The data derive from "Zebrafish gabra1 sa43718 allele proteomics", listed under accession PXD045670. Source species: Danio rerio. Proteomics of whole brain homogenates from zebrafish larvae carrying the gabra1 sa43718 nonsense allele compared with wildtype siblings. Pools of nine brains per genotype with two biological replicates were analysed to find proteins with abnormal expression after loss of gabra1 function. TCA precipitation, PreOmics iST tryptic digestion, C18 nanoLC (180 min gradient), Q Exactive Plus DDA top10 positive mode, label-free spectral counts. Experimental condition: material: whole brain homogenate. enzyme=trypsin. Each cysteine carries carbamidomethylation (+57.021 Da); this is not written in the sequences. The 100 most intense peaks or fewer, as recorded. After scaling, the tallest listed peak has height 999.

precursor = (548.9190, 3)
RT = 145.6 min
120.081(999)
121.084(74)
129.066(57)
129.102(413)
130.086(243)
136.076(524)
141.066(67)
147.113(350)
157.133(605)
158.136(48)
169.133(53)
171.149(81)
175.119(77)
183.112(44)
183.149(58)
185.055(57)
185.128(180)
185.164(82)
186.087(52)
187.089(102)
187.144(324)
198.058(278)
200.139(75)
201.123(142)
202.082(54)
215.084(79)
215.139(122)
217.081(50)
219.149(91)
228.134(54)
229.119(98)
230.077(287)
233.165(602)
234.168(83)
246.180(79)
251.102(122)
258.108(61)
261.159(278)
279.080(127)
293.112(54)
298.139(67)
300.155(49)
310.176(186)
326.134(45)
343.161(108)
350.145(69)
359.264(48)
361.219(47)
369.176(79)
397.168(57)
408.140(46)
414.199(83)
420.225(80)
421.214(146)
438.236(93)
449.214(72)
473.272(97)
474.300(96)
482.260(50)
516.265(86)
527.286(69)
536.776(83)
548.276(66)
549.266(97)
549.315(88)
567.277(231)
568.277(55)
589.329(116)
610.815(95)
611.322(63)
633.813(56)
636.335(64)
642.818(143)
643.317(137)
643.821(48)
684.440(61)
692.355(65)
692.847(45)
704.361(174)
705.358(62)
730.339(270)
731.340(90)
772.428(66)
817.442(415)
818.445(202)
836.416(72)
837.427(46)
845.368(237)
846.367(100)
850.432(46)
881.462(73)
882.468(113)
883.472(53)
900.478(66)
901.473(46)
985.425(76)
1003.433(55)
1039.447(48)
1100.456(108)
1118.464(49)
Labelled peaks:
- y1, 147.113
- y2, 310.176
- y3, 438.236
- y4, 567.277
- y5, 730.339
- y6, 845.368
- y8, 1003.433
- y9, 1118.464
- b2, 185.128
- b3, 300.155
- b4, 414.199
- b5, 527.286
- y1-H2O, 129.102
- y1-NH3, 130.086
- y3-H2O, 420.225
- y4-H2O, 549.266
- y8-H2O, 985.425
- y9-H2O, 1100.456
- b4-NH3, 397.168
- a2, 157.133
- internal LDN, 343.161
- internal DYE, 408.140
- imm Y, 136.076
- a2 M+1, 158.136
- y4 M+1, 568.277
- y5 M+1, 731.340
- y6 M+1, 846.367
Best hit: ALDNLDGTDYEQYK, almost certain, 99%
PTMs: none; Formula: C71H105N17O28; Theoretical neutral mass: 1643.7315 Da; Precursor error: +2.2 ppm; Matched intensity: 35%; Backbone bonds with an ion: 11 of 13; Protein match: Apolipoprotein A-Ia (apoa1a, O42363); Position in protein: 50-63; Residues the ladder does not order: A1-L2, G7-T8